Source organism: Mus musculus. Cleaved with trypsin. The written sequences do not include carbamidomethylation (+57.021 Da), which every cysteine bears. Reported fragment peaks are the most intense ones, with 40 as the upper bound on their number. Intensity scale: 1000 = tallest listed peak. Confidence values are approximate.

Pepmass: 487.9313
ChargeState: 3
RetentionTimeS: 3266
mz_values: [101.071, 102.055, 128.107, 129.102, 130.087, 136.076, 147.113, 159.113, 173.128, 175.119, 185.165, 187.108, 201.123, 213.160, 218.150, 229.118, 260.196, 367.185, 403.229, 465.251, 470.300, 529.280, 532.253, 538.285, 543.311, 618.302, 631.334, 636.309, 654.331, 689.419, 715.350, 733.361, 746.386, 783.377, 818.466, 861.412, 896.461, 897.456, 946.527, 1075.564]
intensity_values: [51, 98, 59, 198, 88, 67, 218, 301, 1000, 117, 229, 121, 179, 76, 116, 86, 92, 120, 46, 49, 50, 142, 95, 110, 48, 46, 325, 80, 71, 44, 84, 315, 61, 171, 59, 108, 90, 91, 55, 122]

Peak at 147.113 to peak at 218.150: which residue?
Subtraction gives 71.037, which matches the residue mass of alanine (A) (71.037).

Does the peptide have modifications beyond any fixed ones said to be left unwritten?
Yes, the peptide has deamidation on Q5.

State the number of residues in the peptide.
13 residues in total.

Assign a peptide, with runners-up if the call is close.
SISVQ(+0.98)QEKETIAK, 0.90 or SISVQQ(+0.98)EKETIAK, 0.10

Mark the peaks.
imm Q 101.071, imm E 102.055, y1-H2O 129.102, y1-NH3 130.087, y1 147.113, int SV-CO 159.113, a2 173.128, int SV 187.108, b2 201.123, y2 218.150, int VQ(+0.98) 229.118, y8-NH3++ 465.251, y9-H2O++ 529.280, y9++ 538.285, y5-H2O 543.311, y11++ 631.334, y6 689.419, y7 818.466, y8 946.527, y9 1075.564

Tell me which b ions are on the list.
b2.

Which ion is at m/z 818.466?
The identity of the m/z 818.466 peak is y7: the last 7 residues (EKETIAK), charge 1+.